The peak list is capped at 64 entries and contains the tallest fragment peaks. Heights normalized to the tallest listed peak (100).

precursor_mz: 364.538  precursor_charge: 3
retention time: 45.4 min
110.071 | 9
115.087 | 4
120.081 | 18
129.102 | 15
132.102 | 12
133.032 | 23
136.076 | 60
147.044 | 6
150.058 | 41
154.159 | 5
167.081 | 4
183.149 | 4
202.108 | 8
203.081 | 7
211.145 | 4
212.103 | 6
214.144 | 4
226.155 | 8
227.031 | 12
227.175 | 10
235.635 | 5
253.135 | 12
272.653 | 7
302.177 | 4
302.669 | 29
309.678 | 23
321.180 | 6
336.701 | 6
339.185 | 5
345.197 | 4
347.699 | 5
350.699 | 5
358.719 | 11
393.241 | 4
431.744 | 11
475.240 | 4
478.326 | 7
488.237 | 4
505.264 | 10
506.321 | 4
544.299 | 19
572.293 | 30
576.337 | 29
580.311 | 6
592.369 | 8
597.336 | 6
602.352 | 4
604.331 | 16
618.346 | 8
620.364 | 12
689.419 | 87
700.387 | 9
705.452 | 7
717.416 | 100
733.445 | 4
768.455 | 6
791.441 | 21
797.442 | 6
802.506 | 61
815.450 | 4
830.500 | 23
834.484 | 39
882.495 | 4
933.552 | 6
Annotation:
- 132.102: y1
- 815.450: y7
- 505.264: b4
- 618.346: b5
- 717.416: b6
- 797.442: y7-H2O
- 689.419: a6
- 136.076: imm. Y
Likeliest peptide: LYDLLVNEI [0.99]
Modifications: none
Elemental formula: C51H82N10O16
Bond coverage: 5 of 8
From protein: Serine-protein kinase ATM (ATM, Q13315)
Organism: Homo sapiens
Residues whose order the peaks leave open: L1-Y2, D3-L4, N7-E8

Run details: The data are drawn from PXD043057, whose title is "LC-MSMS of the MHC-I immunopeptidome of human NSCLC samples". Biological source: Homo sapiens. Conditions of this sample: material: lung tumor tissue; clinical group: non-small cell lung carcinoma; extract: MHC class I immunoprecipitation (W6/32), eluted peptides. Keep in mind that nobody digested this sample with a protease before measuring it. Instrument for these spectra: orbitrap.